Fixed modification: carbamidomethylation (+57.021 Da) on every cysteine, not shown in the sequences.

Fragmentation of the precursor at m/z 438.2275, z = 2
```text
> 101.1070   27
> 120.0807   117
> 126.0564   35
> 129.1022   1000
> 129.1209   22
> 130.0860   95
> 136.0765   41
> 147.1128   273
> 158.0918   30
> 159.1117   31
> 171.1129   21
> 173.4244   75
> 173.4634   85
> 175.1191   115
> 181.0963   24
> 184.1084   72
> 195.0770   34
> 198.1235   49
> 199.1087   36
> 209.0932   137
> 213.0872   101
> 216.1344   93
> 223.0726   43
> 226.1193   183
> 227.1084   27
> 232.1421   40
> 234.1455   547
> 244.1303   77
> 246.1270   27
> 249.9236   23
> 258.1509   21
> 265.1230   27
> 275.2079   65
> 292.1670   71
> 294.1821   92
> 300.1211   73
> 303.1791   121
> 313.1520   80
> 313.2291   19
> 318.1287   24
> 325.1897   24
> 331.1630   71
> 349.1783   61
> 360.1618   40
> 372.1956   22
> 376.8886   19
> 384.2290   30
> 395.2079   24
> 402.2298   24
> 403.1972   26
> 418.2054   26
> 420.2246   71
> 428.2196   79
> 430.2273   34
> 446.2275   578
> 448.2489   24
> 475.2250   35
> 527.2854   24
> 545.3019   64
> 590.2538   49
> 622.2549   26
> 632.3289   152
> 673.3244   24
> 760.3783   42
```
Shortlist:
1) DKSVPDSK (prob. 99%)
Modifications: none | Formula: C36H62N10O15 | Precursor error: +1.0 ppm | Intensity explained: 64% | From protein: Protein RecA (recA, Q8RFY0) | Observed mass: 874.440 Da
Ion assignments: imm(K) at 101.1070 | y1-18 at 129.1022 | y1-17 at 130.0860 | y1 at 147.1128 | internal PD at 213.0872 | a2 at 216.1344 | b2-18 at 226.1193 | y2 at 234.1455 | b2 at 244.1303 | internal PDS at 300.1211 | b3-18 at 313.1520 | b3 at 331.1630 | y3 at 349.1783 | y4-18 at 428.2196 | b4 at 430.2273 | y4 at 446.2275 | b5 at 527.2854 | y5 at 545.3019 | y6 at 632.3289

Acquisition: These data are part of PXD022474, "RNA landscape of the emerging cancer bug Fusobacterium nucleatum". Derived from Fusobacterium nucleatum subsp. nucleatum ATCC 23726. The proteins underwent trypsin digestion. Instrument and fragmentation method: Orbitrap Fusion, HCD.